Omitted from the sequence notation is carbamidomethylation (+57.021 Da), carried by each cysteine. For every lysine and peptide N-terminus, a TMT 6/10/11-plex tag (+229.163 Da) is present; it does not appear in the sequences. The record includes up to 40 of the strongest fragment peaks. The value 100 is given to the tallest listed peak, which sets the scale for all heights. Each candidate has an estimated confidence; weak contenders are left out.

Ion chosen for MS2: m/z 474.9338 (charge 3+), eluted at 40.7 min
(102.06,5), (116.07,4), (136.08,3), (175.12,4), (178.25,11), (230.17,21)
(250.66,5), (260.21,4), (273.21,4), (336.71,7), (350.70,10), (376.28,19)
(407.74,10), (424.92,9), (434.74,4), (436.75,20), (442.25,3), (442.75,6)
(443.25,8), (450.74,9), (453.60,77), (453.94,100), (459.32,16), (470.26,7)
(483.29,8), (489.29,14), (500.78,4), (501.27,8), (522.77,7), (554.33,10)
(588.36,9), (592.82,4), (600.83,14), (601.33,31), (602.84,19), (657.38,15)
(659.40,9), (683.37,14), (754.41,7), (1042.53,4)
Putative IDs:
* NRAEAEM(ox)K (0.90)
PTMs: oxidation on M7; Error: +6.5 ppm; Matched intensity: 59%; Protein match: Transcriptional regulator, MarR family (Dhaf_2360, B8FTF6); Measured neutral mass: 1421.780 Da; Order not shown by the fragments: N1-R2, A3-E4, A5-E6
Annotation: 453.94: p-CH4SO+++ isotope; 453.60: p-CH4SO+++; 230.17: whole tag; 376.28: y1; 459.32: y2-CH4SO; 683.37: b4-NH3; 350.70: b4++; 554.33: b3-NH3; 588.36: y3-CH4SO; 450.74: b6++; 659.40: y4-CH4SO; 483.29: b2-NH3; 754.41: b5-NH3; 102.06: imm(E); 250.66: b2++

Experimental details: Species of origin: Desulfitobacterium hafniense DCB-2. Experimental condition: strain: DCB-2; material: cells; extract: OFF-Gel peptide fraction; fraction: 07. Protease used: trypsin. Instrument: Orbitrap Fusion Lumos (fragmentation by HCD).